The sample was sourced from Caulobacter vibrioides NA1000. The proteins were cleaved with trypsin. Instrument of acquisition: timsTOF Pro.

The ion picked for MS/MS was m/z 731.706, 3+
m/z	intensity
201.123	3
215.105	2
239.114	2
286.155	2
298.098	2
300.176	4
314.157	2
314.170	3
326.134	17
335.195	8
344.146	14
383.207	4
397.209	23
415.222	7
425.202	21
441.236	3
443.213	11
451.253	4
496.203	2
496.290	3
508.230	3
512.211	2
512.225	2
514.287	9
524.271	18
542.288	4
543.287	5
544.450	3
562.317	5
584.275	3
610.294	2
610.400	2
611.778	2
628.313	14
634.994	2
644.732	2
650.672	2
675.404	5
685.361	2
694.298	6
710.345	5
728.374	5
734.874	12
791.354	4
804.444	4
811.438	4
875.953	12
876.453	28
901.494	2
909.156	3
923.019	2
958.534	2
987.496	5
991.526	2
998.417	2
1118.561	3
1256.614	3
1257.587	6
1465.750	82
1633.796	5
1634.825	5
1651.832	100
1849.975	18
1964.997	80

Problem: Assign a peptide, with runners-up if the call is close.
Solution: EVDVVWPIHC[Carbamidomethyl]GPEIGVASTK
Certainty: 99%

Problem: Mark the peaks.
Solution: 201.123 [a2]; 215.105 [int(VD)]; 286.155 [int(VW)]; 298.098 [int(HC[Carbamidomethyl])]; 314.170 [int(VDV)]; 326.134 [b3-H2O]; 335.195 [y3]; 344.146 [b3]; 383.207 [int(VWP)]; 397.209 [int(GPEI)]; 415.222 [a4]; 425.202 [b4-H2O]; 443.213 [b4]; 451.253 [y9++]; 496.290 [int(VWPI)]; 514.287 [a5]; 524.271 [b5-H2O]; 542.288 [b5]; 562.317 [y6]; 628.313 [y12++]; 675.404 [y7]; 710.345 [b6-H2O]; 728.374 [b6]; 804.444 [y8]; 875.953 [y16++]; 901.494 [y9]; 958.534 [y10]; 1118.561 [y11]; 1465.750 [y14]; 1633.796 [y15-H2O]; 1634.825 [y15-NH3]; 1651.832 [y15]; 1849.975 [y17]; 1964.997 [y18]

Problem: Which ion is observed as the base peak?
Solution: At m/z 1651.832: y15, corresponding to the last 15 residues (WPIHCGPEIGVASTK), charge 1+.

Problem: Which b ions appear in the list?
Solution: b3, b4, b5 and b6.